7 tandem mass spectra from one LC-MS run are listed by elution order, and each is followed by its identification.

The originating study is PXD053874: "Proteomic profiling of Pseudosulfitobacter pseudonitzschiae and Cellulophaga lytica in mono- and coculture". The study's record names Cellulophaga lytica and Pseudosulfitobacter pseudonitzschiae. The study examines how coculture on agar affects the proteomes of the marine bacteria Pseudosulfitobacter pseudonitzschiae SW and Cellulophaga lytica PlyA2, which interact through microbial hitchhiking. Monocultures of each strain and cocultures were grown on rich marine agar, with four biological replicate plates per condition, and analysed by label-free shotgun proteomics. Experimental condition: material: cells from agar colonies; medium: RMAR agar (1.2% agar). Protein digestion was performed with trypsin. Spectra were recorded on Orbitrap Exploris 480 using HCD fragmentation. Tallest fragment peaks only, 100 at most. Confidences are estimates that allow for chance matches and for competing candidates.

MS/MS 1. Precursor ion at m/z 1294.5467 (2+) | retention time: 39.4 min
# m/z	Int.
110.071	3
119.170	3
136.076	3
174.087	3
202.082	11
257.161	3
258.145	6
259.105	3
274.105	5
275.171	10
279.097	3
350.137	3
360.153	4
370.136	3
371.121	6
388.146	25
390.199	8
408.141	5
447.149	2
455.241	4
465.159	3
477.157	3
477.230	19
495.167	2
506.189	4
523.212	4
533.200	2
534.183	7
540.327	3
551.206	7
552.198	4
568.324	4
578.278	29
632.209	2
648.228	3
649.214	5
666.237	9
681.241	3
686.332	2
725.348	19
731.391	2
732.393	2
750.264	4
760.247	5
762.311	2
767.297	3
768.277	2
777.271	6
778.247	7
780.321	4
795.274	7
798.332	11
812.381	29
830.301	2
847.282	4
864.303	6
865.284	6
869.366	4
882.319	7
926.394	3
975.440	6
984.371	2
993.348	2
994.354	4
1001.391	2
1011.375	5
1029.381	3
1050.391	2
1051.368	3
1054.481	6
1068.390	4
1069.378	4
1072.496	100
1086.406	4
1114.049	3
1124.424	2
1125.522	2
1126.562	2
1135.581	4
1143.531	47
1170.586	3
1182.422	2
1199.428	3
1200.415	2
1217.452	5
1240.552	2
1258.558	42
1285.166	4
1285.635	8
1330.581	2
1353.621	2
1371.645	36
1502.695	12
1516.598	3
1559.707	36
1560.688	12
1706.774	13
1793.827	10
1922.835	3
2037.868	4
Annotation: 275.171 [y2 +QK], 390.199 [y3 +D], 477.230 [y4 +S], 578.278 [y5 +T], 725.348 [y6 +F], 812.381 [y7 +S], 975.440 [y8 +Y], 1072.496 [y9 +P], 1143.531 [y10 +A], 1258.558 [y11 +D], 1371.645 [y12 +L], 686.332 [y12(2+)], 1502.695 [y13 +M], 1559.707 [y14 +G], 1706.774 [y15 +F], 1793.827 [y16 +S], 1922.835 [y17 +E], 2037.868 [y18 +D], 202.082 [b2 +NS], 259.105 [b3 +G], 388.146 [b4 +E], 551.206 [b5 +Y], 666.237 [b6 +D], 795.274 [b7 +E], 882.319 [b8 +S], 1029.381 [b9 +F], 1086.406 [b10 +G], 1217.452 [b11 +M], 1516.598 [b14 +LDA], 257.161 [y2-H2O], 258.145 [y2-NH3], 1054.481 [y9-H2O], 1125.522 [y10-H2O], 1240.552 [y11-H2O], 1353.621 [y12-H2O], 370.136 [b4-H2O], 371.121 [b4-NH3], 533.200 [b5-H2O], 534.183 [b5-NH3], 648.228 [b6-H2O], 649.214 [b6-NH3], 777.271 [b7-H2O], 778.247 [b7-NH3], 864.303 [b8-H2O], 865.284 [b8-NH3], 1011.375 [b9-H2O], 1068.390 [b10-H2O], 1069.378 [b10-NH3], 1199.428 [b11-H2O], 1200.415 [b11-NH3], 174.087 [a2], 360.153 [a4], 523.212 [a5], 1001.391 [a9], 274.105 [int(SGE)], 279.097 [int(YD)], 350.137 [int(GEY)], 408.141 [int(EYD)], 465.159 [int(GEYD)], 136.076 [imm. Y]
Call: NSGEYDESFGMLDAPYSFTSDQK - confident, 99%
Modified residues: none; Molecular formula: C112H158N26O43S; Explained intensity: 82%

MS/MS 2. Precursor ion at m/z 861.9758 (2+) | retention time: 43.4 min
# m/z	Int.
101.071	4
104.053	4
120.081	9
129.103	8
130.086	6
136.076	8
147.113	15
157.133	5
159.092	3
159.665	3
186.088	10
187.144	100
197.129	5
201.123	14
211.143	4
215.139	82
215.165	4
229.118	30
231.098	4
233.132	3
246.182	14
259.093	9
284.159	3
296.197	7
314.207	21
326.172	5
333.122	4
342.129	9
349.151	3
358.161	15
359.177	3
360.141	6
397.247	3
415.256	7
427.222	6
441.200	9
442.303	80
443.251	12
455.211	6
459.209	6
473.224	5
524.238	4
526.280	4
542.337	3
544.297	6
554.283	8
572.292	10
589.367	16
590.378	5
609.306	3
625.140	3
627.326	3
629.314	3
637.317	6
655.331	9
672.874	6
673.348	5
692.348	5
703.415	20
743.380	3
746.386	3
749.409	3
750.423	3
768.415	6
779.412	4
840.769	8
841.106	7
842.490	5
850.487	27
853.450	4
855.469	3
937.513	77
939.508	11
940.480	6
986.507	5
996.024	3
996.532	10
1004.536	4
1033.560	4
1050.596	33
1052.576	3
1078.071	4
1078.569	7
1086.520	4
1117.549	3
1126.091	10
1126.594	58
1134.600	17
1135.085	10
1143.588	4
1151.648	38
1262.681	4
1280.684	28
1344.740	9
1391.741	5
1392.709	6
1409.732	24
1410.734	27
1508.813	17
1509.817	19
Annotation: 147.113 [y1 +K], 246.182 [y2 +V], 442.303 [y4 +PV], 589.367 [y5 +F], 703.415 [y6 +N], 850.487 [y7 +F], 937.513 [y8 +S], 1050.596 [y9 +L], 1151.648 [y10 +T], 1280.684 [y11 +E], 1409.732 [y12 +E], 1508.813 [y13 +V], 215.139 [b2 +TI], 314.207 [b3 +V], 443.251 [b4 +E], 572.292 [b5 +E], 673.348 [b6 +T], 129.103 [y1-H2O], 130.086 [y1-NH3], 1033.560 [y9-NH3], 1262.681 [y11-H2O], 1392.709 [y12-NH3], 746.386 [y13-NH3(2+)], 197.129 [b2-H2O], 296.197 [b3-H2O], 554.283 [b5-H2O], 655.331 [b6-H2O], 768.415 [b7-H2O], 1117.549 [b10-NH3], 187.144 [a2], 415.256 [a4], 544.297 [a5], 853.450 [prec-NH3(2+)], 201.123 [int(LS)], 229.118 [int(VE)], 231.098 [int(ET)], 259.093 [int(EE)], 342.129 [int(EET-H2O)], 349.151 [int(SFN)], 358.161 [int(VEE)], 360.141 [int(EET)], 459.209 [int(VEET)], 473.224 [int(EETL)], 120.081 [imm. F], 1410.734 [y12 iso1], 1509.817 [y13 iso1]
Call: TIVEETLSFNFPVVK - confident, 99%
Modified residues: none; Molecular formula: C81H127N17O24; Explained intensity: 72%

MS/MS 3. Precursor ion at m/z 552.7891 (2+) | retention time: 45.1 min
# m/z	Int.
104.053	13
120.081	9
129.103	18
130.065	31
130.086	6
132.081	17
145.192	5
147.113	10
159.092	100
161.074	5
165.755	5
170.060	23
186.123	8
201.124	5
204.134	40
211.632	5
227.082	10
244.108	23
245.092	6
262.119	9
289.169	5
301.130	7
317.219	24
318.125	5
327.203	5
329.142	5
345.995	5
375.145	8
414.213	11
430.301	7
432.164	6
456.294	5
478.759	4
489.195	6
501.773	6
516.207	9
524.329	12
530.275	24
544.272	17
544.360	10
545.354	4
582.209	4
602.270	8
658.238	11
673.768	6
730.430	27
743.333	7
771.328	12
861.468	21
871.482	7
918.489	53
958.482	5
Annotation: 147.113 [y1 +K], 204.134 [y2 +G], 317.219 [y3 +L], 430.301 [y4 +I], 730.430 [y6 +WN], 861.468 [y7 +M], 918.489 [y8 +G], 244.108 [b2 +WG], 375.145 [b3 +M], 129.103 [y1-H2O], 130.086 [y1-NH3], 186.123 [y2-H2O], 658.238 [b5-NH3], 771.328 [b6-NH3], 544.272 [prec-NH3(2+)], 301.130 [int(WN)], 414.213 [int(WNI)], 489.195 [int(GMWN)], 104.053 [imm. M], 159.092 [imm. W]
Call: WGMWNILGK - confident, 99%
Modified residues: none; Molecular formula: C53H77N13O11S; Explained intensity: 61%

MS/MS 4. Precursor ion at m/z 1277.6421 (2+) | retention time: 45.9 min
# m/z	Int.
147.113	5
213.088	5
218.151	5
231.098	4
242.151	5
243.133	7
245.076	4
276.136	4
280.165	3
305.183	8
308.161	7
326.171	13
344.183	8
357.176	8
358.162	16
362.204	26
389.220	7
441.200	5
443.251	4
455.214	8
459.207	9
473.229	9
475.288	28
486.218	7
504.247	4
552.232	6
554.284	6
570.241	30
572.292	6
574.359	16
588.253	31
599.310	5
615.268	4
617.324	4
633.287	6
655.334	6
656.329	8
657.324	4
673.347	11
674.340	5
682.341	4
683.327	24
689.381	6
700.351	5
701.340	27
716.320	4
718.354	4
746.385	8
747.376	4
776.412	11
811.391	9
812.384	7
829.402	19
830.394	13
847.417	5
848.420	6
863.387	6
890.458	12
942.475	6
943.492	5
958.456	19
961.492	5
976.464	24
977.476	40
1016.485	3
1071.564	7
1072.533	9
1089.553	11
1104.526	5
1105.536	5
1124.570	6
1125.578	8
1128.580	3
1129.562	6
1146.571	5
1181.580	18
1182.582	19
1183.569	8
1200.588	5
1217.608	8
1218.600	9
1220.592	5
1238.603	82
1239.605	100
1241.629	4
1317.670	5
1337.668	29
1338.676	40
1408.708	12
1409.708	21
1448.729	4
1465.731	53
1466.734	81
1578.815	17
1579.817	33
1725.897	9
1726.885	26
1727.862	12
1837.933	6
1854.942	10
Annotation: 147.113 [y1 +K], 218.151 [y2 +A], 305.183 [y3 +S], 362.204 [y4 +G], 475.288 [y5 +L], 574.359 [y6 +V], 689.381 [y7 +D], 776.412 [y8 +S], 890.458 [y9 +N], 1124.570 [y11 +FS], 1181.580 [y12 +G], 1238.603 [y13 +G], 1337.668 [y14 +V], 1408.708 [y15 +A], 1465.731 [y16 +G], 1578.815 [y17 +L], 1725.897 [y18 +F], 231.098 [b2 +ET], 344.183 [b3 +L], 473.229 [b4 +E], 588.253 [b5 +D], 701.340 [b6 +I], 829.402 [b7 +Q], 976.464 [b8 +F], 1089.553 [b9 +L], 1146.571 [b10 +G], 1217.608 [b11 +A], 1220.592 [y13-H2O], 213.088 [b2-H2O], 326.171 [b3-H2O], 455.214 [b4-H2O], 570.241 [b5-H2O], 683.327 [b6-H2O], 811.391 [b7-H2O], 958.456 [b8-H2O], 1072.533 [b9-NH3], 1200.588 [b11-NH3], 673.347 [a6], 242.151 [int(IQ)], 243.133 [int(LE)], 245.076 [int(ED)], 276.136 [int(QF)], 357.176 [int(DIQ)], 358.162 [int(LED)], 389.220 [int(IQF)], 459.207 [int(TLED)], 486.218 [int(EDIQ)], 504.247 [int(DIQF)], 1182.582 [y12 iso1], 1239.605 [y13 iso1], 1338.676 [y14 iso1], 1466.734 [y16 iso1]
Call: ETLEDIQFLGAVGGFSNSDVLGSAK - confident, 99%
Modified residues: none; Molecular formula: C112H176N28O40; Explained intensity: 71%

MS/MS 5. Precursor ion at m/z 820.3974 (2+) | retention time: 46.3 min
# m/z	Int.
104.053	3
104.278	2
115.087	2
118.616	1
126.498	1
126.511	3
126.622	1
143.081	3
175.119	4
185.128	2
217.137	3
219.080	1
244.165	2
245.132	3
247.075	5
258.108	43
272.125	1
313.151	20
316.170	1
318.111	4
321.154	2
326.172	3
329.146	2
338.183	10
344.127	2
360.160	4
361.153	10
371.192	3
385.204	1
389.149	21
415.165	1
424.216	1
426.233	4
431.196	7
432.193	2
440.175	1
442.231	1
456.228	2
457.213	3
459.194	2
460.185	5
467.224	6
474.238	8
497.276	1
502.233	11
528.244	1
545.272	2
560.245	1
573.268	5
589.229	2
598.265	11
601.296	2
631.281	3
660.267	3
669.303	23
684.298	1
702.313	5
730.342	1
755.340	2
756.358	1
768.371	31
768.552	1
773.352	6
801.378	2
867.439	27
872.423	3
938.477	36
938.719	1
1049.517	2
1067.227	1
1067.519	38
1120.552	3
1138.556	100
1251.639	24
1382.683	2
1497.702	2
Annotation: 175.119 [y1 +R], 338.183 [y2 +Y], 467.224 [y3 +E], 598.265 [y4 +M], 669.303 [y5 +A], 768.371 [y6 +V], 867.439 [y7 +V], 938.477 [y8 +A], 1067.519 [y9 +E], 1138.556 [y10 +A], 1251.639 [y11 +I], 1382.683 [y12 +M], 1497.702 [y13 +D], 143.081 [b2 +AA], 258.108 [b3 +D], 389.149 [b4 +M], 502.233 [b5 +I], 573.268 [b6 +A], 702.313 [b7 +E], 773.352 [b8 +A], 872.423 [b9 +V], 321.154 [y2-NH3], 1049.517 [y9-H2O], 1120.552 [y10-H2O], 684.298 [b7-H2O], 755.340 [b8-H2O], 115.087 [a2], 361.153 [a4], 474.238 [a5], 545.272 [a6], 185.128 [int(IA)], 217.137 [int(MI-CO)], 219.080 [int(DM-CO)], 245.132 [int(MI)], 247.075 [int(DM)], 272.125 [int(AEA)], 316.170 [int(MIA)], 318.111 [int(ADM)], 360.160 [int(DMI)], 371.192 [int(AEAV)], 431.196 [int(ADMI)], 104.053 [imm. M]
Call: AADMIAEAVVAMEYR - confident, 99%
Modified residues: none; Molecular formula: C70H114N18O23S2; Explained intensity: 86%

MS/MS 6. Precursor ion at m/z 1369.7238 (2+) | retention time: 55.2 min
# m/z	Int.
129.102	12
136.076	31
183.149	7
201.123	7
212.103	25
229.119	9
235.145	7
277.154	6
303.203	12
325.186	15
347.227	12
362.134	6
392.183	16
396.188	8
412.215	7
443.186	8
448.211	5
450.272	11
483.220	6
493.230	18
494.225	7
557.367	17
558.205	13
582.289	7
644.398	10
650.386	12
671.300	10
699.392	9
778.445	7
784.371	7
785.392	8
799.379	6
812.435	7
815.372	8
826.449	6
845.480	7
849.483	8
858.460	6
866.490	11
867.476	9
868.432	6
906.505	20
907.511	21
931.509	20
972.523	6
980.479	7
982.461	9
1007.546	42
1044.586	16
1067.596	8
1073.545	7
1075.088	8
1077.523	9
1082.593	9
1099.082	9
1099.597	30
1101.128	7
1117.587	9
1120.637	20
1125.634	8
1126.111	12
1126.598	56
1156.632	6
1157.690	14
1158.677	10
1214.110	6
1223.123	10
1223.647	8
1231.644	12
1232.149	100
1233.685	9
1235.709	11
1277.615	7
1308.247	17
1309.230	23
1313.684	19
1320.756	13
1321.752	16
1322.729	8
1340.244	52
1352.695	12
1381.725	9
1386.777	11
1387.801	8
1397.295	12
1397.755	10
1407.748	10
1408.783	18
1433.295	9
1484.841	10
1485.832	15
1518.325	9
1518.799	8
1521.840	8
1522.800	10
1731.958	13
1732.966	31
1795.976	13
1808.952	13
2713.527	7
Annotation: 347.227 [y3 +SLK], 557.367 [y5 +PI], 644.398 [y6 +S], 931.509 [y9 +SEA], 1044.586 [y10 +L], 1157.690 [y11 +L], 1484.841 [y14 +VDI], 1126.111 [y21(2+)], 1231.644 [y23(2+) +PN], 277.154 [b2 +IY], 129.102 [y1-H2O], 1117.587 [y21-NH3(2+)], 1223.123 [y23-NH3(2+)], 136.076 [imm. Y], 1485.832 [y14 iso1]
Call: IYPNPSSGQFYVDILLSEASPISLK - fairly confident, 90%
Modified residues: none; Molecular formula: C127H196N28O39; Explained intensity: 16%
Apparently also in the isolation window: LDYTPTEDDIIQKIEVGNISMPLNSSLITGAQSLFGVK [z=3] - 229.119 [b2], 303.203 [y3], 392.183 [b3], 450.272 [y4], 493.230 [b4], 650.386 [y6], 778.445 [y7], 849.483 [y8], 906.505 [y9], 1007.546 [y10], 1120.637 [y11], 1320.756 [y13], 1731.958 [y17]

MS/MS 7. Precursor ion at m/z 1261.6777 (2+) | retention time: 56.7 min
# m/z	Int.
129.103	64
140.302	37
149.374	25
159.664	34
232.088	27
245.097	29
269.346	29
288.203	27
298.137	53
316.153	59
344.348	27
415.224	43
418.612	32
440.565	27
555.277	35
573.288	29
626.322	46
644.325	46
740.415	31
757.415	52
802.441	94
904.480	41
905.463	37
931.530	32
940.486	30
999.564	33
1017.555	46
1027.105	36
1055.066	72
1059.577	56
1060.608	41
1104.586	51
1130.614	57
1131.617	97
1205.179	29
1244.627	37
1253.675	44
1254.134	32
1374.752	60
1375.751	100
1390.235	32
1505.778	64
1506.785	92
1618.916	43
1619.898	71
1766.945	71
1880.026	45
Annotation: 288.203 [y2 +LR], 802.441 [y8], 1059.577 [y10 +EK], 1130.614 [y11 +A], 1374.752 [y13 +LM], 1505.778 [y14 +M], 316.153 [b3 +DSL], 415.224 [b4 +V], 573.288 [b6 +GT], 644.325 [b7 +A], 757.415 [b8 +L], 904.480 [b9 +F], 1017.555 [b10 +L], 1244.627 [y12-NH3], 298.137 [b3-H2O], 555.277 [b6-H2O], 626.322 [b7-H2O], 999.564 [b10-H2O], 1375.751 [y13 iso1], 1506.785 [y14 iso1]
Call: DSLVGTALFLMLMAEKGGTVAELR - confident, 99%
Modified residues: none; Molecular formula: C111H188N28O34S2; Explained intensity: 49%